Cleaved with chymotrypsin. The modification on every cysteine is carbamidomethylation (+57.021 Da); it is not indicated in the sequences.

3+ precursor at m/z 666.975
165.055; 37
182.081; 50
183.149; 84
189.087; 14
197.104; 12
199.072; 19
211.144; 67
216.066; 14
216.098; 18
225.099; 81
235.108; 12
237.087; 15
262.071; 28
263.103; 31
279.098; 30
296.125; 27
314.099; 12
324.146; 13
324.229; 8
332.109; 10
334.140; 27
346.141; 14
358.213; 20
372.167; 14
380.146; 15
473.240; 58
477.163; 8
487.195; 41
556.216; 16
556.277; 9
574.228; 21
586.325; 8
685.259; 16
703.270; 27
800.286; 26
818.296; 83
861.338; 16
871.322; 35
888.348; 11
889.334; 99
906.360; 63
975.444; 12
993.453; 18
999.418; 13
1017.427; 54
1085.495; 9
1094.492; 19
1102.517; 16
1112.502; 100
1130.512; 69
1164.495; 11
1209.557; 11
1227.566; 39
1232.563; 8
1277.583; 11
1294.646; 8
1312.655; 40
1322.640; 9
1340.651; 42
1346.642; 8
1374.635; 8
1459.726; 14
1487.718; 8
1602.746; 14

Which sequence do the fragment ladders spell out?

The precursor ion at m/z 666.975 carries charge 3+, so its neutral mass is 1997.903 Da.

b series, N-terminal residue first, counted from a proton (1.007):
b2 225.099: +224.092 = a gap that could be H + S
b3 372.167: +147.068 = F
b4 487.195: +115.028 = D
b5 574.228: +87.033 = S
b6 703.270: +129.042 = E
b7 818.296: +115.026 = D
b8 889.334: +71.038 = A
b9 1017.427: +128.093 = K
b10 1130.512: +113.085 = L/I
b11 1227.566: +97.054 = P
b12 1340.651: +113.085 = L/I
b13 1487.718: +147.067 = F
b14 1602.746: +115.028 = D
Final b -> MH+ less water: 378.15 = a stretch that the mass alone does not identify

Combined: <224.092>FDSEDAKLPLFD<378.15>. These steps give only the mass of each gap. Mass does not tell L from I, so L stands for either.

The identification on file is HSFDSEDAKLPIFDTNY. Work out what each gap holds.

HS accounts for the 224.092 gap (calc. 224.091).
TNY accounts for the 378.15 gap (calc. 378.154).
Total: 1997.901 Da calculated, 1997.903 Da from the precursor.

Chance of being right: 0.99
Peak annotations:
  182.081 y1
  183.149 LP-CO internal
  197.104 a2
  211.144 LP internal
  216.098 TN internal
  225.099 b2
  235.108 SF internal
  263.103 FD internal
  279.098 y2-NH3
  296.125 y2
  314.099 DSE-H2O internal
  324.229 LPI internal
  332.109 DSE internal
  358.213 PIF internal
  372.167 b3
  380.146 y3-NH3
  473.240 PIFD internal
  487.195 b4
  556.216 b5-H2O
  574.228 b5
  685.259 b6-H2O
  703.270 b6
  800.286 b7-H2O
  818.296 b7
  861.338 a8
  871.322 b8-H2O
  889.334 b8
  999.418 b9-H2O
  1017.427 b9
  1102.517 a10
  1112.502 b10-H2O
  1130.512 b10
  1209.557 b11-H2O
  1227.566 b11
  1312.655 a12
  1322.640 b12-H2O
  1340.651 b12
  1459.726 a13
  1487.718 b13
  1602.746 b14